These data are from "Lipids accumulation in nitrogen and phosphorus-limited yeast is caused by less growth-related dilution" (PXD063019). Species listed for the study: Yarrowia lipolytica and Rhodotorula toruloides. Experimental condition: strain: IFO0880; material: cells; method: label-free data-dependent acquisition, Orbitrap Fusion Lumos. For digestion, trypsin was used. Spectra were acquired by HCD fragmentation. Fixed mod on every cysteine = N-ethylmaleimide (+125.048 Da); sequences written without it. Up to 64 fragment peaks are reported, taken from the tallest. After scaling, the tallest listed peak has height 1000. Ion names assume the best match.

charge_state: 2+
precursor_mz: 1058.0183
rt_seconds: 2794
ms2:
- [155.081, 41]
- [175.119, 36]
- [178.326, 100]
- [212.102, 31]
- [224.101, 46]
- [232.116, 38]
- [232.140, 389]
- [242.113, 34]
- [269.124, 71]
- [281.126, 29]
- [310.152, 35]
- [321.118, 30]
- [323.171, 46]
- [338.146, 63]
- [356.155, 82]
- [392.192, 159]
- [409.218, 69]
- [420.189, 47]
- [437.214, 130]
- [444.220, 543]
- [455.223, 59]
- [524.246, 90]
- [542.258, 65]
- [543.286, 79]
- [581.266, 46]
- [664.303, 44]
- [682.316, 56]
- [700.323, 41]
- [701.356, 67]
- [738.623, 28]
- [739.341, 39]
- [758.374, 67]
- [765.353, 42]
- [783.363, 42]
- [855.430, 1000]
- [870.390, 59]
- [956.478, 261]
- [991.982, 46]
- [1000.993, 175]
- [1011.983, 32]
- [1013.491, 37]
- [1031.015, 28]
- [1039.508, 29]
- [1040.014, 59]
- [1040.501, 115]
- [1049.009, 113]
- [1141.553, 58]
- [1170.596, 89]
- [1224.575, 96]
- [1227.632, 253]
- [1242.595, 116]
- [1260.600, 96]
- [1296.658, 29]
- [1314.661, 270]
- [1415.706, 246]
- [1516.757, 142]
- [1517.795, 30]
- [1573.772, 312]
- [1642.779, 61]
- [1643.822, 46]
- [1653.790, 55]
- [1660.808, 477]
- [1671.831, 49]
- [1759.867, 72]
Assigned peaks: {"internal GP": 155.081, "y1": 175.119, "b3": 212.102, "internal PGS-H2O": 224.101, "y2": 232.140, "internal PGS": 242.113, "b4": 269.124, "b5-H2O": 338.146, "b5": 356.155, "b6-H2O": 437.214, "y4": 444.220, "b6": 455.223, "b7-H2O": 524.246, "b7": 542.258, "y5": 543.286, "b8-H2O": 581.266, "b9-H2O": 682.316, "b9": 700.323, "y7": 701.356, "y8": 758.374, "b10-H2O": 783.363, "y9": 855.430, "b11-H2O": 870.390, "y10": 956.478, "y22-H2O++": 991.982, "y22++": 1000.993, "y11-H2O": 1039.508, "b13-H2O": 1040.501, "precursor-H2O++": 1049.009, "b14-H2O": 1141.553, "y12": 1170.596, "y13": 1227.632, "b15-H2O": 1242.595, "b15": 1260.600, "y14-H2O": 1296.658, "y14": 1314.661, "y15": 1415.706, "y16": 1516.757, "y17": 1573.772, "b20-H2O": 1653.790, "y18": 1660.808, "y19": 1759.867}
Putative peptide: GGPGSVSGTTSGLTTPGGTVPN[Deamidated]GR
ID confidence: 0.99
Mods: deamidation on N22
Formula: C86H143N27O35
Precursor mass error: -0.9 ppm
Bonds covered: 19 of 23
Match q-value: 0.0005
Precursor neutral mass: 2114.022 Da
Stretches of unproven order: L13-T14, G18-T19, P21-N22